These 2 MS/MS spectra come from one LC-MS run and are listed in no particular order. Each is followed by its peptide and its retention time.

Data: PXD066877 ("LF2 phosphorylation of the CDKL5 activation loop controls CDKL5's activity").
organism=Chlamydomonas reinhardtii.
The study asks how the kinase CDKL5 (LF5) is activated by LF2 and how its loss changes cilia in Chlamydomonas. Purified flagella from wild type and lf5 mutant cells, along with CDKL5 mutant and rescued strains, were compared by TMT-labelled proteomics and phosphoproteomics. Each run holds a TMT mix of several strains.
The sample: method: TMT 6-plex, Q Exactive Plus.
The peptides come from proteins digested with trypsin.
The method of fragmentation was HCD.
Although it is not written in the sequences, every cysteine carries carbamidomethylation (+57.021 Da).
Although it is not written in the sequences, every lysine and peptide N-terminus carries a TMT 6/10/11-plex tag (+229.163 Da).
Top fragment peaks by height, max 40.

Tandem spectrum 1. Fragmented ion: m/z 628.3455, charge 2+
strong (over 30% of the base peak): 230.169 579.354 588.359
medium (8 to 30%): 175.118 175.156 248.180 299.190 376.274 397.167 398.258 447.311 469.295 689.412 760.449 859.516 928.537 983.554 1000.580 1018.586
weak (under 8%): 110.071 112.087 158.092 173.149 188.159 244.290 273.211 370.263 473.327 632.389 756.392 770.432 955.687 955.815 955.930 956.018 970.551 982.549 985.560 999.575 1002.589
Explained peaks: 376.274 [y1], 447.311 [y2], 632.389 [y5], 689.412 [y6], 760.449 [y7], 859.516 [y8], 397.167 [b1], 398.258 [b2-H3PO4], 469.295 [b3-H3PO4], 579.354 [prec-H3PO4 2+], 230.169 [whole tag]
Match: S[+79.9663]VAGGGAAK
Estimated probability: 0.99
Eluted at 152.9 min

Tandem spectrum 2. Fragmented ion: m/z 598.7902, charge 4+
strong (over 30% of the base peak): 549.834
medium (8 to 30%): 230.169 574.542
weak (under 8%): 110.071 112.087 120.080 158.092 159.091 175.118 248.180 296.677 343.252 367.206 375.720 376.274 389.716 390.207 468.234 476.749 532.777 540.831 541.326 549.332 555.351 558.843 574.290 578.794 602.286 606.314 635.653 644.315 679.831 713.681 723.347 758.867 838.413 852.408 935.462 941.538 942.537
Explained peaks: 175.118 [y1], 390.207 [y4], 602.286 [y6], 476.749 [y9 2+], 644.315 [y12 2+], 679.831 [y13 2+], 723.347 [y14 2+], 758.867 [y15 2+], 158.092 [y1-NH3], 838.413 [y8-NH3], 935.462 [y9-NH3], 468.234 [y9-NH3 2+], 296.677 [b3-H3PO4 2+], 389.716 [b4-H3PO4 2+], 532.777 [b8-H3PO4 2+], 606.314 [b9-H3PO4 2+], 574.290 [prec-H3PO4 4+], 110.071 [imm H], 112.087 [imm R-NH3], 120.080 [imm F], 159.091 [imm W], 230.169 [whole tag], 574.542 [prec-H3PO4 4+ M+1]
Match: RHS[+79.9663]WASAGFMPPRPDSAGR
Estimated probability: 0.99
Eluted at 216.5 min